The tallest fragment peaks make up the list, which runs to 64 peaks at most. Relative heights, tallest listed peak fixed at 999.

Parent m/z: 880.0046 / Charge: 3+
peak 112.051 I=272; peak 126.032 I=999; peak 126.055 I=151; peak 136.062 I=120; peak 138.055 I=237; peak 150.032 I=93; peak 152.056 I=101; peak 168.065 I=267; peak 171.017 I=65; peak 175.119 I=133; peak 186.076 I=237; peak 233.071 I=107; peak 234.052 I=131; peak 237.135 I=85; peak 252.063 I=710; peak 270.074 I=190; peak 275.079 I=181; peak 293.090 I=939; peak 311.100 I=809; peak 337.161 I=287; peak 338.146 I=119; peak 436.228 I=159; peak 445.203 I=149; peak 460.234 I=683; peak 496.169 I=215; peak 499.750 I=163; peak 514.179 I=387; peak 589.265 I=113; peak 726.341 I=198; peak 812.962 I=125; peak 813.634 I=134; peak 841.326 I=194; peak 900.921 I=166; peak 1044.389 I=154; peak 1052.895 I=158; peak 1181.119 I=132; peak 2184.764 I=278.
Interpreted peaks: {"175.119": "y1", "337.161": "b3", "436.228": "b4", "445.203": "y7^2", "460.234": "y4", "726.341": "y6", "2184.764": "y18-17"}
Candidate peptides: {"AQHVQGN(deam)DQNDS(ph)DEEYHEPGMR with an M+1 precursor": "unlikely", "AQHVQGNDQN(deam)DS(ph)DEEYHEPGMR with an M+1 precursor": "unlikely", "AQHVQGNDQ(deam)NDS(ph)DEEYHEPGMR with an M+1 precursor": "unlikely", "AQHVQ(deam)GNDQNDS(ph)DEEYHEPGMR with an M+1 precursor": "unlikely"}
Protein match: REST corepressor (A0A913X452)

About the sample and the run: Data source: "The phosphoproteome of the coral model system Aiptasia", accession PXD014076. The sample under study is from Exaiptasia diaphana. Experimental condition: material: whole anemones; extract: TiO2 phosphopeptide enrichment after high pH fractionation. Proteins were digested with trypsin. Fragments with a clear isotope pattern were recalculated as singly charged ions.